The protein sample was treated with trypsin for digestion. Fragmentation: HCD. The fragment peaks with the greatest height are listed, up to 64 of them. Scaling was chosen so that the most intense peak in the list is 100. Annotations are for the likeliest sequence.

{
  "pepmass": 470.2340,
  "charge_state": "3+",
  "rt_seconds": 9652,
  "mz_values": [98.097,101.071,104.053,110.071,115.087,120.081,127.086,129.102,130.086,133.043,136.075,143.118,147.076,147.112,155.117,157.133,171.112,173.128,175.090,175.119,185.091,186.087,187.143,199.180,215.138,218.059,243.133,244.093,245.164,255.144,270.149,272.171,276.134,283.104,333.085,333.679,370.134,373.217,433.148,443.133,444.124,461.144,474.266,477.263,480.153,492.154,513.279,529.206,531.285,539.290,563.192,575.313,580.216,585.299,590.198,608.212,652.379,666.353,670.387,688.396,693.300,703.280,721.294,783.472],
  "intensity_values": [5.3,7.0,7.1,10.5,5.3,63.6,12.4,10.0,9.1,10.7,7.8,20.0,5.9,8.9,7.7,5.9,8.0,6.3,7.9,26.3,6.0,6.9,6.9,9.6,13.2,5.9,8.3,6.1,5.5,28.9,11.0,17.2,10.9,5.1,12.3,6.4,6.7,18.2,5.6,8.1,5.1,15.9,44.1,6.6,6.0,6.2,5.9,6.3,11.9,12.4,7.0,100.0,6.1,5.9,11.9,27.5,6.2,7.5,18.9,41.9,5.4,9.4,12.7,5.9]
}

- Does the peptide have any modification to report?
  Yes, it carries carbamidomethylation on C1.

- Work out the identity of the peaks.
  y1: 175.12
y2: 272.17
y3: 373.22
y4: 474.27
y5: 575.31
y6: 688.40
b2: 218.06
b3: 333.09
b5: 461.14
b6: 608.21
b7: 721.29
y2-NH3: 255.14
y6-H2O: 670.39
y7-H2O: 783.47
b5-H2O: 443.13
b6-H2O: 590.20
b7-H2O: 703.28
a1: 133.04
a5: 433.15
a6: 580.22
a7: 693.30
int LT-CO: 187.14
int LT: 215.14
int DGA: 244.09
int GAF: 276.13
imm F: 120.08

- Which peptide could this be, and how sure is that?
  C(cam)GDGAFLLTTTPR - 99%